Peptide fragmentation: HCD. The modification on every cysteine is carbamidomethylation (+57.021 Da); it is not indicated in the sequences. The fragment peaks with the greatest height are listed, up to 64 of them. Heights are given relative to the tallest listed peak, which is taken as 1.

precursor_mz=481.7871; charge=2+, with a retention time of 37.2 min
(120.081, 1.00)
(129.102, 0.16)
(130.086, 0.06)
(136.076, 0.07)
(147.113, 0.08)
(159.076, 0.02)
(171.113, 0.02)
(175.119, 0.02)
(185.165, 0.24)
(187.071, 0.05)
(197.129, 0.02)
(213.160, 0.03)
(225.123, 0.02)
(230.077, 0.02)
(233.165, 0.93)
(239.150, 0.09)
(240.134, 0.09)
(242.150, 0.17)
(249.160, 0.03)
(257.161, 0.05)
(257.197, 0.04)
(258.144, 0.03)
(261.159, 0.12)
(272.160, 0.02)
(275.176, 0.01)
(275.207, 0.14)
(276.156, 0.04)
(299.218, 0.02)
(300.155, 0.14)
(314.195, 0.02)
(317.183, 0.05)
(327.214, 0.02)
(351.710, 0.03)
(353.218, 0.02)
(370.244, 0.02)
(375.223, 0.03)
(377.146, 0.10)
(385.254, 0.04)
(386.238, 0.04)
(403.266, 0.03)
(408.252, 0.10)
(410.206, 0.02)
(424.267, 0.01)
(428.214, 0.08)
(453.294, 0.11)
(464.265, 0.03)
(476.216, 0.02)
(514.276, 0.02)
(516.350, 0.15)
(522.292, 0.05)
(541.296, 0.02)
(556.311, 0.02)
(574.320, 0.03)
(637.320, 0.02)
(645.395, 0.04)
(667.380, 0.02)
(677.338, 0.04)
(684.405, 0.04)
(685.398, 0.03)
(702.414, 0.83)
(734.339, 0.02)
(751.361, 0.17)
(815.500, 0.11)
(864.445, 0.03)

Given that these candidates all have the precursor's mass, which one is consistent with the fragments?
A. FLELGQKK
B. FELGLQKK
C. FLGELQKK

Answer: C (FLGELQKK). Matched b and y fragment ions: 8 for A, 6 for B and 10 for C.

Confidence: very high
Explained peaks: 147.113 (y1) | 275.207 (y2) | 403.266 (y3) | 516.350 (y4) | 645.395 (y5) | 702.414 (y6) | 351.710 (y6++) | 815.500 (y7) | 408.252 (y7++) | 261.159 (b2) | 129.102 (y1-H2O) | 130.086 (y1-NH3) | 257.197 (y2-H2O) | 385.254 (y3-H2O) | 386.238 (y3-NH3) | 314.195 (y5-H2O++) | 684.405 (y6-H2O) | 233.165 (a2) | 159.076 (internal-GE-CO) | 171.113 (internal-LG) | 187.071 (internal-GE) | 242.150 (internal-LQ) | 257.161 (internal-QK) | 300.155 (internal-LGE) | 370.244 (internal-LQK) | 428.214 (internal-GELQ) | 120.081 (imm(F))